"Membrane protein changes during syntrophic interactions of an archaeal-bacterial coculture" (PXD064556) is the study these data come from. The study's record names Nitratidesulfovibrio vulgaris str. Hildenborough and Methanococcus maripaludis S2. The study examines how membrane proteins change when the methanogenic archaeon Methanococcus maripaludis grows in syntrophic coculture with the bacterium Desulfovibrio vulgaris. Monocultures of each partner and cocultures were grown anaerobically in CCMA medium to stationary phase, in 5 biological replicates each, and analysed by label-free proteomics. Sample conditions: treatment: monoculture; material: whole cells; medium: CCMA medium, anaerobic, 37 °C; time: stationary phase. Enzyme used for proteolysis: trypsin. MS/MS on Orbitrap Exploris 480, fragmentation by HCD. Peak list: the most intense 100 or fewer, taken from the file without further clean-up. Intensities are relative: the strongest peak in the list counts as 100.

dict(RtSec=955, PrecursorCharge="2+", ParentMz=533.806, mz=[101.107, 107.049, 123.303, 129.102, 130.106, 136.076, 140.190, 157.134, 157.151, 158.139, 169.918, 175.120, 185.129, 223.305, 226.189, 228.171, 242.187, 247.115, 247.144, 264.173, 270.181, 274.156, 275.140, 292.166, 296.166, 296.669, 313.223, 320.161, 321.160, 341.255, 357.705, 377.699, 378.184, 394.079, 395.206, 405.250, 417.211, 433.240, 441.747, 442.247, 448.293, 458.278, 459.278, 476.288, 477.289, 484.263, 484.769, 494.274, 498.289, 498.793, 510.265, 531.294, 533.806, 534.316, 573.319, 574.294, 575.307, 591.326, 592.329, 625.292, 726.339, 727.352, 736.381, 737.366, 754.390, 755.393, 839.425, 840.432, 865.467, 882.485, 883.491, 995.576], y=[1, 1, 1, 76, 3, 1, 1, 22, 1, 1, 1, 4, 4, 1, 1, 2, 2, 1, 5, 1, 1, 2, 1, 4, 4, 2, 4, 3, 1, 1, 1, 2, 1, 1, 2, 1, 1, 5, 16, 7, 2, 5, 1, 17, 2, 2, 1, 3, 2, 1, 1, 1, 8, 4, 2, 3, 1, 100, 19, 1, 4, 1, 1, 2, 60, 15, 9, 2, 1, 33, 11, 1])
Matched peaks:
175.120	y(1)
395.206	y(3)
494.274	y(4)
591.326	y(5)
296.166	y(5)++
754.390	y(6)
377.699	y(6)++
882.485	y(7)
441.747	y(7)++
995.576	y(8)
498.289	y(8)++
185.129	b(2)
313.223	b(3)
476.288	b(4)
321.160	y(2)-NH3
574.294	y(5)-NH3
737.366	y(6)-NH3
458.278	b(4)-H2O
157.134	a(2)
448.293	a(4)
533.806	precursor++
242.187	internal IK
264.173	internal KY-CO
292.166	internal KY
320.161	internal VGY
405.250	internal IKY
417.211	internal YPVG
101.107	K immonium
136.076	Y immonium
158.139	a(2) isotope
296.669	y(5)++ isotope
442.247	y(7)++ isotope
459.278	b(4)-H2O isotope
477.289	b(4) isotope
498.793	y(8)++ isotope
592.329	y(5) isotope
755.393	y(6) isotope
883.491	y(7) isotope
Candidate sequences: {"AIKYPVGYR": "near certain"}
Mods: none
Bonds covered: 7 of 8
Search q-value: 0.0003
From protein: Coenzyme F420 hydrogenase subunit beta (fruB, Q6LXG6)
Position in protein: 112-120
Measured neutral mass: 1065.597 Da
Order not shown by the fragments: G7-Y8
Probably co-isolated: VKITDTSFR/2 at m/z 533.80, with b(2) 228.171, b(3) 341.255, y(4) 510.265, y(5) 625.292, y(6) 726.339, y(7) 839.425